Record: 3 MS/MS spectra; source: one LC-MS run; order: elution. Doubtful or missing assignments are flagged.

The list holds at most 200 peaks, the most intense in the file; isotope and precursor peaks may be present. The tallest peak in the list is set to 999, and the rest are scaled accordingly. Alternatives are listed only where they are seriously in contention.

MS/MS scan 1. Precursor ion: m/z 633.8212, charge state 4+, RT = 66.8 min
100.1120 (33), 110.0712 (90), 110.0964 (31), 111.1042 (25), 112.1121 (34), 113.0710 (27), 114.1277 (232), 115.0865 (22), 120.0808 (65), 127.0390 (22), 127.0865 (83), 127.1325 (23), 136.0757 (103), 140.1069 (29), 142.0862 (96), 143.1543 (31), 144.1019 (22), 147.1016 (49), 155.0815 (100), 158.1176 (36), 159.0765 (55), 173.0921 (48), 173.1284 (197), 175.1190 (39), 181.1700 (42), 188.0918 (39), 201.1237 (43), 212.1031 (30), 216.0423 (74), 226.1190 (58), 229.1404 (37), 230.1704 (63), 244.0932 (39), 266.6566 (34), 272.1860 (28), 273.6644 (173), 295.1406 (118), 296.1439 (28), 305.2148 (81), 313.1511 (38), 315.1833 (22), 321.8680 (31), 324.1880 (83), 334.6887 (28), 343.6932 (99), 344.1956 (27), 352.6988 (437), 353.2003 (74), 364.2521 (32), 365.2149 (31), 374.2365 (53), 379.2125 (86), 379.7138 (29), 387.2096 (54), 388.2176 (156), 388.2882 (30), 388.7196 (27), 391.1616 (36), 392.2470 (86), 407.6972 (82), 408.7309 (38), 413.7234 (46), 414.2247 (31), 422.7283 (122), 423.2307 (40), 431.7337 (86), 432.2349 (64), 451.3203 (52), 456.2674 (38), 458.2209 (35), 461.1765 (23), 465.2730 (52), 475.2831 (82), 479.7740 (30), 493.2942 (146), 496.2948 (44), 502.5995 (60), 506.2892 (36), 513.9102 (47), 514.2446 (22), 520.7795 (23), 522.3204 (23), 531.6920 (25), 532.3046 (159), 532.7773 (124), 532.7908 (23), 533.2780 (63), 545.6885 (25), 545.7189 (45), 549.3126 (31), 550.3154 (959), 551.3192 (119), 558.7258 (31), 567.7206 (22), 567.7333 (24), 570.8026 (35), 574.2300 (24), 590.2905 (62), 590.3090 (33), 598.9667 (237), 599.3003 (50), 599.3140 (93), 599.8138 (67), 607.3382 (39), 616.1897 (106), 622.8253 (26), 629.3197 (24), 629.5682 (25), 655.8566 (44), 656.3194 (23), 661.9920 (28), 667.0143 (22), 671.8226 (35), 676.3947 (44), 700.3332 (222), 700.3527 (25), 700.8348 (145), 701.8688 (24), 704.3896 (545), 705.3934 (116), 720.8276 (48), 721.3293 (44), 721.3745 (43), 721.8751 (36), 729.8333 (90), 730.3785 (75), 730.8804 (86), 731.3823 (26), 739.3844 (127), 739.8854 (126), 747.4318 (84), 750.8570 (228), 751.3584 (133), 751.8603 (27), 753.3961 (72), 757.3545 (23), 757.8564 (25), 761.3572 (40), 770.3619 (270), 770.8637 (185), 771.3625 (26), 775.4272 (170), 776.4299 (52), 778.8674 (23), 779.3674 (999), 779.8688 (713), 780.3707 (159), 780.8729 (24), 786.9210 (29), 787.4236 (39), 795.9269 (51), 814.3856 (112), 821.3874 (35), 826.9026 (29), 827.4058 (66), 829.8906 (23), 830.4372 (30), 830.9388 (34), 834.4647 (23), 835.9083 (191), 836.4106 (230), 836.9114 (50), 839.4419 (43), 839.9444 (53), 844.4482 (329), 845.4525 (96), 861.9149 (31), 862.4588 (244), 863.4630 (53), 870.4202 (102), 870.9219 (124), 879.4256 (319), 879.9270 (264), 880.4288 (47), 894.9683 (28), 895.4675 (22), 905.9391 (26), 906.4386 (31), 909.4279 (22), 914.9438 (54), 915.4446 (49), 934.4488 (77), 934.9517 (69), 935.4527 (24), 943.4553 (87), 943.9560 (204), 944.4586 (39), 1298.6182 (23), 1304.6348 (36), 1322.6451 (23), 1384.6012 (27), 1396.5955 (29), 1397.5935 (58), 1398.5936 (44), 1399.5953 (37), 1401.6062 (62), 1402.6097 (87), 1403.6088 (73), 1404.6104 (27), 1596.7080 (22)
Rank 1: (tmtpro)-STGPGASLGTGYDRK(tmtpro)DY(ph)V
Confidence in the match: very high, 98%
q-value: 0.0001 | Organism: Homo sapiens | Observed mass: 2531.256 Da | Order not fixed by the main ion series: R14-V18
Peak labels:
532.7773 → y5++
590.2905 → y6++
671.8226 → y7++
700.3332 → y8++
750.8570 → y9++
779.3674 → y10++
835.9083 → y11++
879.4256 → y12++
914.9438 → y13++
943.4553 → y14++
392.2470 → b1
493.2942 → b2
550.3154 → b3
704.3896 → b5
775.4272 → b6
862.4588 → b7
770.3619 → y10-H2O++
826.9026 → y11-H2O++
870.4202 → y12-H2O++
905.9391 → y13-H2O++
934.4488 → y14-H2O++
475.2831 → b2-H2O
532.3046 → b3-H2O
844.4482 → b7-H2O
364.2521 → a1
522.3204 → a3
676.3947 → a5
747.4318 → a6
834.4647 → a7
629.3197 → precursor-H2O++++
629.5682 → precursor-NH3++++
127.0865 → GP-CO internal
155.0815 → GP internal
159.0765 → TG internal
173.1284 → SL-CO internal
201.1237 → SL internal
212.1031 → GPG internal
226.1190 → PGA internal
313.1511 → TGPG internal
136.0757 → Imm-Y
216.0423 → Imm-Y(ph)
305.2148 → whole tag
127.1325 → reporter
533.2780 → y5++ M+1
551.3192 → b3 M+1
700.8348 → y8++ M+1
705.3934 → b5 M+1
751.3584 → y9++ M+1
751.8603 → y9++ M+2
770.8637 → y10-H2O++ M+1
771.3625 → y10-H2O++ M+2
776.4299 → b6 M+1
779.8688 → y10++ M+1
780.3707 → y10++ M+2
780.8729 → y10++ M+3
836.4106 → y11++ M+1
836.9114 → y11++ M+2
845.4525 → b7-H2O M+1
863.4630 → b7 M+1
870.9219 → y12-H2O++ M+1
879.9270 → y12++ M+1
880.4288 → y12++ M+2
906.4386 → y13-H2O++ M+1
915.4446 → y13++ M+1
934.9517 → y14-H2O++ M+1
935.4527 → y14-H2O++ M+2

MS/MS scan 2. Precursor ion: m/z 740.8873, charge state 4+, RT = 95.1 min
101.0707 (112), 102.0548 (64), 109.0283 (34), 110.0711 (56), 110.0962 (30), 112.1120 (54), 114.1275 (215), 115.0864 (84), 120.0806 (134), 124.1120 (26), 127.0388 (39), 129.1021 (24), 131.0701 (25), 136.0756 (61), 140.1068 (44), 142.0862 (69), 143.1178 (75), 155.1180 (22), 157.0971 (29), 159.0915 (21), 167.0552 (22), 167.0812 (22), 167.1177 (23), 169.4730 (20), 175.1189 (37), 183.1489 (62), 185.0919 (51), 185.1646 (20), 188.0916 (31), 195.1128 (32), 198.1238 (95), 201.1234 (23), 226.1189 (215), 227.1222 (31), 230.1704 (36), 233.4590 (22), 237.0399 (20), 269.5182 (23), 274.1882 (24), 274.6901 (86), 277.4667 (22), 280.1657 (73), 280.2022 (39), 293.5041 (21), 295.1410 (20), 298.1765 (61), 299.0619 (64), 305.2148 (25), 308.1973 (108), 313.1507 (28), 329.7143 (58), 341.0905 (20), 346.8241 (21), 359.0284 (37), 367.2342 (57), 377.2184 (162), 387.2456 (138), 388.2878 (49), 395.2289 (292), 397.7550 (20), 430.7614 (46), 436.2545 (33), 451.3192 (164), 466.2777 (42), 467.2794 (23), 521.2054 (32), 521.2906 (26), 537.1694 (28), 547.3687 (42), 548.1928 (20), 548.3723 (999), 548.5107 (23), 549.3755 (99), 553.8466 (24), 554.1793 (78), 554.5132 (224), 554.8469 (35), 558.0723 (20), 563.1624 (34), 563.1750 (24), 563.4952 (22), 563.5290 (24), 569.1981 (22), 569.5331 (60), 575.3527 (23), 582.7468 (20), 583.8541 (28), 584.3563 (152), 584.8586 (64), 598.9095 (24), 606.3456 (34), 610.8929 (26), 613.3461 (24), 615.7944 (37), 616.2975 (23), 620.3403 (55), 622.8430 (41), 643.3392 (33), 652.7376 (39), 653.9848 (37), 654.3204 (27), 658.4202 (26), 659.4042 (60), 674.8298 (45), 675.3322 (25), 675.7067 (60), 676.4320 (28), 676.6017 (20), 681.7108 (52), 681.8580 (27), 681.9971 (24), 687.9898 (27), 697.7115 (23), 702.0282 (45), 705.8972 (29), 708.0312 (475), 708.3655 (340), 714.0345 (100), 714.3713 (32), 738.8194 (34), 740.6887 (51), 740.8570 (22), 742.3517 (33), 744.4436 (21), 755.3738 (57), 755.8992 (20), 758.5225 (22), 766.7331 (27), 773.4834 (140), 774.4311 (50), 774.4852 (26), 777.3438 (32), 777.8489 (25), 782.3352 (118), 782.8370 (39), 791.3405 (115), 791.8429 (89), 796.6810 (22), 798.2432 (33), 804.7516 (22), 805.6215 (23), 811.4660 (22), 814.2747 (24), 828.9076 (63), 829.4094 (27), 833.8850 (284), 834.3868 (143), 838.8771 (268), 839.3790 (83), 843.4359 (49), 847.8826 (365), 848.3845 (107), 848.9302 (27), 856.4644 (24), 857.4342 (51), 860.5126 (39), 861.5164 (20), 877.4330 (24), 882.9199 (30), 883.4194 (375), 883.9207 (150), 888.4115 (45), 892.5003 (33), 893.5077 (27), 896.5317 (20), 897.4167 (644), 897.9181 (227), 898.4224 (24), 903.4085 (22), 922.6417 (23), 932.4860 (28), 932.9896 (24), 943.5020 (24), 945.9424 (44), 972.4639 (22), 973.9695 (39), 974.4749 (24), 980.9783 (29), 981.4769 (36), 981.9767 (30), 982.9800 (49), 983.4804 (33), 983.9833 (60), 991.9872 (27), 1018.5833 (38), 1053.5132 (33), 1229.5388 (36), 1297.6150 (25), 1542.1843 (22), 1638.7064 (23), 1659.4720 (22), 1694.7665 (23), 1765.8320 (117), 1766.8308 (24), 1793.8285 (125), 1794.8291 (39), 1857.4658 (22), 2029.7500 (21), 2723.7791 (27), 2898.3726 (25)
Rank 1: (tmtpro)-MESMNRPY(ph)TSLVPPLSPQPK(tmtpro)
Confidence in the match: very high, 99%
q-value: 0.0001 | Organism: Homo sapiens | Observed mass: 2959.520 Da | Order not fixed by the main ion series: E2-N5, P7-S10, P14-L15
Peak labels:
451.3192 → y1
548.3723 → y2
274.6901 → y2++
676.4320 → y3
773.4834 → y4
387.2456 → y4++
860.5126 → y5
430.7614 → y5++
584.3563 → y8++
436.2545 → b1
897.4167 → b5
1053.5132 → b6
791.3405 → b10++
1694.7665 → b11
847.8826 → b11++
1793.8285 → b12
945.9424 → b13++
658.4202 → y3-H2O
659.4042 → y3-NH3
575.3527 → y8-H2O++
738.8194 → b9-H2O++
782.3352 → b10-H2O++
838.8771 → b11-H2O++
888.4115 → b12-H2O++
1765.8320 → a12
280.1657 → PLS-H2O internal
295.1410 → SPQ-H2O internal
298.1765 → PLS internal
308.1973 → PPL internal
313.1507 → SPQ internal
395.2289 → PPLS internal
620.3403 → PPLSPQ internal
101.0707 → Imm-Q
102.0548 → Imm-E
136.0756 → Imm-Y
305.2148 → whole tag
549.3755 → y2 M+1
584.8586 → y8++ M+1
774.4852 → y4 M+1
782.8370 → b10-H2O++ M+1
791.8429 → b10++ M+1
839.3790 → b11-H2O++ M+1
848.3845 → b11++ M+1
861.5164 → y5 M+1
898.4224 → b5 M+1
1766.8308 → a12 M+1
1794.8291 → b12 M+1

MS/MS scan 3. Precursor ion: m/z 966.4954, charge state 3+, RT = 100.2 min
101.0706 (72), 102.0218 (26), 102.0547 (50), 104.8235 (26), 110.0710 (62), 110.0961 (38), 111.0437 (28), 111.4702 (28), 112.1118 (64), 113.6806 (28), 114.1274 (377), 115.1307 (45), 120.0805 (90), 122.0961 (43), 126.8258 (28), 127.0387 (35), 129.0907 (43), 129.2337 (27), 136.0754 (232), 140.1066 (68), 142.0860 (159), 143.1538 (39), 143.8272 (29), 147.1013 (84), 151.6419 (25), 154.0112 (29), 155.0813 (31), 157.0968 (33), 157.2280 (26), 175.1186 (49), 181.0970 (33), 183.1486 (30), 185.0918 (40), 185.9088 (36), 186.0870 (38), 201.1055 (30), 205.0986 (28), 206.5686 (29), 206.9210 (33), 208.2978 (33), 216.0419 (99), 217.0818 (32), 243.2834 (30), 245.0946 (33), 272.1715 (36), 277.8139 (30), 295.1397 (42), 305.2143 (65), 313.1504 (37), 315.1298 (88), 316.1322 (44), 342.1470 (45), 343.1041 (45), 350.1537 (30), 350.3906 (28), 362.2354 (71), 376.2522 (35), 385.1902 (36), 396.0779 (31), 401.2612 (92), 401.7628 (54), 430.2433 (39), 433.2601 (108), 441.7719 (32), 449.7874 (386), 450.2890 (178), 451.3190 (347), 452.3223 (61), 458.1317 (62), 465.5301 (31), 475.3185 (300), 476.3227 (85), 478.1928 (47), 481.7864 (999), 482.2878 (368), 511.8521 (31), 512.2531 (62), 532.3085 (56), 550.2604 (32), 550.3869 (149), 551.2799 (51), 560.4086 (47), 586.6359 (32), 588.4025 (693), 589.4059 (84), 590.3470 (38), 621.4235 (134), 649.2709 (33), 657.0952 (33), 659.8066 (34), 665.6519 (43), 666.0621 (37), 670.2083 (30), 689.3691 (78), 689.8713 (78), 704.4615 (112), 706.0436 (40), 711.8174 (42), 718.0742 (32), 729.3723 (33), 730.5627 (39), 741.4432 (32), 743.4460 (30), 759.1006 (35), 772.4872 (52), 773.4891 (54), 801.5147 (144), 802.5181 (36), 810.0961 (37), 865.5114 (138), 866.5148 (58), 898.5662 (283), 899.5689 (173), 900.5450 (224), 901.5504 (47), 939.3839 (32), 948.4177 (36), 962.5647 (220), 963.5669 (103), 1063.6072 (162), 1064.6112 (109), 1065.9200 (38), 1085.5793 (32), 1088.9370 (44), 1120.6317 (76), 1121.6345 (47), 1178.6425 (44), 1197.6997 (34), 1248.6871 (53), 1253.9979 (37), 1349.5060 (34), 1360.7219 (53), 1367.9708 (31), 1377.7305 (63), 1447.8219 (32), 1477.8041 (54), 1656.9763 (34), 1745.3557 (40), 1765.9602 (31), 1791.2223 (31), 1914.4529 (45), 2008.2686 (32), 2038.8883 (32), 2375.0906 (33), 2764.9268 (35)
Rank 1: (tmtpro)-GLLPSQYGQEVY(ph)DTPPM(ox)AVK(tmtpro)
Confidence in the match: moderate, 80%
Close rivals: (tmtpro)-GLLPSQYGQEVYDT(ph)PPM(ox)AVK(tmtpro) (very low, 15%)
Localization is not certain.
Organism: Homo sapiens | Observed mass: 2896.464 Da
Peak labels (top candidate):
451.3190 → y1
550.3869 → y2
621.4235 → y3
865.5114 → y5
433.2601 → y5++
962.5647 → y6
481.7864 → y6++
532.3085 → y7++
1178.6425 → y8
362.2354 → b1
475.3185 → b2
588.4025 → b3
772.4872 → b5
900.5450 → b6
1063.6072 → b7
1120.6317 → b8
1248.6871 → b9
1377.7305 → b10
704.4615 → y4-CH4SO
801.5147 → y5-CH4SO
401.2612 → y5-CH4SO++
898.5662 → y6-CH4SO
449.7874 → y6-CH4SO++
560.4086 → a3
157.0968 → PS-CO internal
185.0918 → PS internal
186.0870 → GQ internal
217.0818 → DT internal
245.0946 → PM(ox) internal
295.1397 → PSQ-H2O internal
313.1504 → PSQ internal
315.1298 → GQE internal
316.1322 → PM(ox)A internal
342.1470 → PPM(ox) internal
343.1041 → VY(ph) internal
458.1317 → VY(ph)D internal
478.1928 → YGQE internal
512.2531 → PPM(ox)AV internal
101.0706 → Imm-Q
102.0547 → Imm-E
136.0754 → Imm-Y
216.0419 → Imm-Y(ph)
305.2143 → whole tag
401.7628 → y5-CH4SO++ M+1
450.2890 → y6-CH4SO++ M+1
452.3223 → y1 M+1
476.3227 → b2 M+1
482.2878 → y6++ M+1
589.4059 → b3 M+1
802.5181 → y5-CH4SO M+1
866.5148 → y5 M+1
899.5689 → y6-CH4SO M+1
901.5504 → b6 M+1
963.5669 → y6 M+1
1064.6112 → b7 M+1
1121.6345 → b8 M+1

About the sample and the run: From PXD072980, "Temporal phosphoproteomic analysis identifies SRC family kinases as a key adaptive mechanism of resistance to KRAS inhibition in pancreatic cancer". Sample origin: Homo sapiens. The study asks how KRAS-mutant pancreatic cancer cells adapt to (K)RAS inhibitors, using temporal phosphotyrosine profiling after treatment of cell lines and patient-derived models. Treatment time points are multiplexed with TMT, so each run holds several conditions of one model. Recorded for this sample: strain: Panc 04.03; material: pancreatic cancer cells. enzyme=trypsin. Instrument and fragmentation method: Orbitrap Exploris 480, HCD.